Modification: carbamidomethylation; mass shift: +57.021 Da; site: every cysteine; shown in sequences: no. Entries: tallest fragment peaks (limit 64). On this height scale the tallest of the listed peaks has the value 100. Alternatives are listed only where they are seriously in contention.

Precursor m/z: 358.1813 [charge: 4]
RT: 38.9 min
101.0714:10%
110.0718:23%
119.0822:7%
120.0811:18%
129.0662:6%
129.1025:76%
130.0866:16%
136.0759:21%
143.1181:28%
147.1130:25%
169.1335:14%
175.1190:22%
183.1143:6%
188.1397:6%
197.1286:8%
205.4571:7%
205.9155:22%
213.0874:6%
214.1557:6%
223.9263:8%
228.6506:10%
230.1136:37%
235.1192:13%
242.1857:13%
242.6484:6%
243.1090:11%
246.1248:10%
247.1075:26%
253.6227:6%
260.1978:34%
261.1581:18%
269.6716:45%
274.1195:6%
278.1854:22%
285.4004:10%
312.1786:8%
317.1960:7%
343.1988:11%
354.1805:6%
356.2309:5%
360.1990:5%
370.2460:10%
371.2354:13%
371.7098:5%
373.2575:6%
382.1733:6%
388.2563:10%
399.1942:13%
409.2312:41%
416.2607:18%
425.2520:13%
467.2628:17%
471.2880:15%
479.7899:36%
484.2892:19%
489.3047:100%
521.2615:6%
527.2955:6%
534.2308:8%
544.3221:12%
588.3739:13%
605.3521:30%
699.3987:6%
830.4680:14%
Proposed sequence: QYPDSPHPVPHR
Confidence: 99%
Close rivals: none in contention
Formula: C64H92N20O18 | Theoretical neutral mass: 1428.6898 Da | Explained intensity: 17% | Bonds covered: 7 of 11 | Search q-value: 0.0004 | Protein's organism: Homo sapiens | Stretches of unproven order: Q1-Y2, D4-P6, P8-V9
Peak labels: y1 at 175.1190 | y2 at 312.1786 | y3 at 409.2312 | y5 at 605.3521 | y6 2+ at 371.7098 | y9 2+ at 521.2615 | y10 4+ at 285.4004 | b2-H2O at 274.1195 | a1 at 101.0714 | immonium H at 110.0718 | immonium Y at 136.0759

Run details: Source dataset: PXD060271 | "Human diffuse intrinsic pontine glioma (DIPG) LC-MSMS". Organism of origin: Homo sapiens. Proteolysis was carried out with trypsin. Instrument and fragmentation method: Q Exactive HF, HCD.